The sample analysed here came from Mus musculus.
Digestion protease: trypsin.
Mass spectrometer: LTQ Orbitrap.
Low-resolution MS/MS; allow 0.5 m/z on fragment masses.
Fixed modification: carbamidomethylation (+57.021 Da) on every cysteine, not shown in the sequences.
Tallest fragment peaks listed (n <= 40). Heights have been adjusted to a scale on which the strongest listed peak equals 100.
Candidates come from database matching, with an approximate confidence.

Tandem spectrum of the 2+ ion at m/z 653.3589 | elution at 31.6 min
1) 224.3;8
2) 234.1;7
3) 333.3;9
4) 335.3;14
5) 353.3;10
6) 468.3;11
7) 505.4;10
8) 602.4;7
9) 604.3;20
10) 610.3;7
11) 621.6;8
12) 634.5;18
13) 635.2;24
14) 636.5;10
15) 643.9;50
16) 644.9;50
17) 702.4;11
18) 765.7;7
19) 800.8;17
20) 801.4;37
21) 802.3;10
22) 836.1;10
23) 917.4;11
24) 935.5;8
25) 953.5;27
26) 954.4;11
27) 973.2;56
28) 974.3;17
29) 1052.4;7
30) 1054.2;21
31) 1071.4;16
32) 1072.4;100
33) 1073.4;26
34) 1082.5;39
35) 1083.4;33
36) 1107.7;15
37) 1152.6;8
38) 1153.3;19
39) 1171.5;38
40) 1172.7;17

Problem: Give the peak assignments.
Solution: 224.3 y2; 353.3 y3; 468.3 y4; 702.4 y6; 801.4 y7; 973.2 y9; 1072.4 y10; 1171.5 y11; 234.1 b2; 333.3 b3; 505.4 b5; 604.3 b6; 953.5 b9; 1082.5 b10; 335.3 y3-H2O; 935.5 b9-H2O; 643.9 parent-H2O^2; 802.3 y7 M+1; 954.4 b9 M+1; 974.3 y9 M+1; 1073.4 y10 M+1; 1083.4 b10 M+1

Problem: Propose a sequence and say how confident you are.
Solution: K[+6.0201]VVGDVAYDEAK[+6.0201] (confidence 99%)

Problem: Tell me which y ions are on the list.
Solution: y2, y3, y4, y6, y7, y9, y10 and y11.

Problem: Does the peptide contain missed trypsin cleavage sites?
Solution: The peptide contains none.